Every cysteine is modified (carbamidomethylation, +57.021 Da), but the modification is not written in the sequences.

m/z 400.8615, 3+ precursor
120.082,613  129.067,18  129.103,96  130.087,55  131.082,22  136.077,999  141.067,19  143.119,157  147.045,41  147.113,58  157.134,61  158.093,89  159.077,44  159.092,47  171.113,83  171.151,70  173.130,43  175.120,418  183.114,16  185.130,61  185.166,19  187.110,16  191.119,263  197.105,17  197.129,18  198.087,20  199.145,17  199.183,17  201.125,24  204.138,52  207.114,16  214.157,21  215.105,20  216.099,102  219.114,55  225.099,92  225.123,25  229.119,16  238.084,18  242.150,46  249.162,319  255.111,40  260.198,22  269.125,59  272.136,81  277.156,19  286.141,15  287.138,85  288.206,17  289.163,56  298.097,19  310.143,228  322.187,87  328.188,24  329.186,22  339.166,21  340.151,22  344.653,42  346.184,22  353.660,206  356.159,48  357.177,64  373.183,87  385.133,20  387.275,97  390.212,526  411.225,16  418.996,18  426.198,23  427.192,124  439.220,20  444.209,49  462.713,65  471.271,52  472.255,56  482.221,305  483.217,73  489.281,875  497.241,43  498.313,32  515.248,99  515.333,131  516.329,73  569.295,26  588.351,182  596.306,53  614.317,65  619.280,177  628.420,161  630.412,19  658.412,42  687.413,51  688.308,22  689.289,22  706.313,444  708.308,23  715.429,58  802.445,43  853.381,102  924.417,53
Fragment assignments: Y immonium 136.08, F immonium 120.08, y5 706.31, y1 175.12, a2 249.16, y3 482.22, internal AF-CO 191.12, y4^2 310.14, y5^2 353.66, y4 619.28, y6^2 427.19, y6 853.38, internal SH 225.10, y1-NH3 158.09, y2 322.19, y7^2 462.71, internal IA-CO 157.13, internal IA 185.13, internal AF 219.11, y7 924.42, y5-H2O^2 344.65, y5-NH3 689.29, y5-H2O 688.31, internal SHC 385.13, b2 277.16, internal HC 298.10, internal SH-CO 197.11
Best hit: YIAFSHCFR
Conf.: 0.99
Mods: only the fixed ones; Theoretical neutral mass: 1199.5546 Da; Observed mass: 1199.563 Da

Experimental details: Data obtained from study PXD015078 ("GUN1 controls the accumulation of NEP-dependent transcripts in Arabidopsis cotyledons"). The biological material was derived from Arabidopsis thaliana. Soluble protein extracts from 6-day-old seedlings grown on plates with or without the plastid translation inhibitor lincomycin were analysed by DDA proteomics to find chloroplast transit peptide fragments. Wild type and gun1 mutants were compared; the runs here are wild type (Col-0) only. Conditions of this sample: strain: Col-0; genotype: wild type; material: seedlings (cotyledons); treatment: lincomycin; time: 6 days after sowing; extract: soluble protein fraction. The digestion used trypsin. Data were collected on Q Exactive.